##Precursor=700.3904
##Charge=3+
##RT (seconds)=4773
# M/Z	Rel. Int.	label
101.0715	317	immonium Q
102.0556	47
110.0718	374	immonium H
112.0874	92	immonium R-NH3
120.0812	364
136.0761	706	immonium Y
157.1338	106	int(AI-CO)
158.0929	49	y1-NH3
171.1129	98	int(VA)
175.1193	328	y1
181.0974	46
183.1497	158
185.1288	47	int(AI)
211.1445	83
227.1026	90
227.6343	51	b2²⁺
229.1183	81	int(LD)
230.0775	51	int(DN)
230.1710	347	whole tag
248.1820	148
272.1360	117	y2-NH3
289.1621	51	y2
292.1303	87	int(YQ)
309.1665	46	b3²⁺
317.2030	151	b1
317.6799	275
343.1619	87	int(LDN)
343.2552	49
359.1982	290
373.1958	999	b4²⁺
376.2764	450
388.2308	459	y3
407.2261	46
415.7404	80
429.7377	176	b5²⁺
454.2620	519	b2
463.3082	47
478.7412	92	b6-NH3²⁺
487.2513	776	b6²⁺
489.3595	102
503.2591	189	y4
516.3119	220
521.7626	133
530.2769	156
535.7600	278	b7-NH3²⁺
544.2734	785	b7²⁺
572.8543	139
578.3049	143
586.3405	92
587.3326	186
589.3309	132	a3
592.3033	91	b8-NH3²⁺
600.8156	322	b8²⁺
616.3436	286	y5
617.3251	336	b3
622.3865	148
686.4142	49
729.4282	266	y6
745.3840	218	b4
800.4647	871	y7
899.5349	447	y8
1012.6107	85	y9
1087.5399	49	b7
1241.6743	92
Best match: [TMT6plex]-SHYQLDNLVAILDVNR [confident, 99%]
Calculated mass: 2098.1374 Da | Error: +5.7 ppm | Matched intensity: 74% | Observed mass: 2098.149 Da | Peptide ends: one end was not made by the enzyme | Order taken from the database: none

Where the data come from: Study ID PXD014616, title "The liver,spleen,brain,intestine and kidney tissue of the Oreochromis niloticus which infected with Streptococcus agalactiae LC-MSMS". The specimen is from Oreochromis niloticus niloticus. Sample details: fraction: 5. The peptides come from proteins digested with trypsin. Fragmentation by HCD; spectra measured on Q Exactive.